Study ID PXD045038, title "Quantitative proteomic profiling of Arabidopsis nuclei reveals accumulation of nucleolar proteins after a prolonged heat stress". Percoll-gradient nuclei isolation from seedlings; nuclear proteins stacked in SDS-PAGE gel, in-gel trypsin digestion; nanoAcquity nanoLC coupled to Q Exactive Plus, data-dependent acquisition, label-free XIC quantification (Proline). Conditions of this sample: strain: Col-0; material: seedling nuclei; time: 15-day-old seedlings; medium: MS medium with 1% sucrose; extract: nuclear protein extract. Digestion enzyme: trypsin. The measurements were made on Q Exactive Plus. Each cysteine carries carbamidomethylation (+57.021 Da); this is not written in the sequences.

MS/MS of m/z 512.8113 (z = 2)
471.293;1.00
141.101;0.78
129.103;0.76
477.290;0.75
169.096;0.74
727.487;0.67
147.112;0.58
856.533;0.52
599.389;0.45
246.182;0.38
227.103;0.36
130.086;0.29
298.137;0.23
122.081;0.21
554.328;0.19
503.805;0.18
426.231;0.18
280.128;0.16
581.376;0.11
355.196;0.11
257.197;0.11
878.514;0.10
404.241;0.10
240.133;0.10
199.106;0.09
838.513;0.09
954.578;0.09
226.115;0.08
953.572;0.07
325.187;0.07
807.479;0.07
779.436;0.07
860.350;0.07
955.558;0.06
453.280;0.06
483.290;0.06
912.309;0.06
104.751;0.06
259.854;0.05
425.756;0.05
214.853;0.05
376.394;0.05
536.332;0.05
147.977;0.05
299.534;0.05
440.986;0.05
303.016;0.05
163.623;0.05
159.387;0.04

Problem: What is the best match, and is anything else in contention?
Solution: APEKKPQVK, 99%

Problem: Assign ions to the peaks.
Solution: y1-18 = 129.103; y1-17 = 130.086; a2 = 141.101; y1 = 147.112; b2 = 169.096; internal PE-28 = 199.106; internal PE = 227.103; y2 = 246.182; internal KK = 257.197; b3-18 = 280.128; b3 = 298.137; internal PQV = 325.187; internal PEK = 355.196; b4 = 426.231; y4-18 = 453.280; y4 = 471.293; y8^2+ = 477.290; internal PEKK = 483.290; p-18^2+ = 503.805; b5 = 554.328; y5 = 599.389; y6 = 727.487; b7 = 779.436; y7-18 = 838.513; y7 = 856.533; b8 = 878.514; y8 = 953.572; y8 13C = 954.578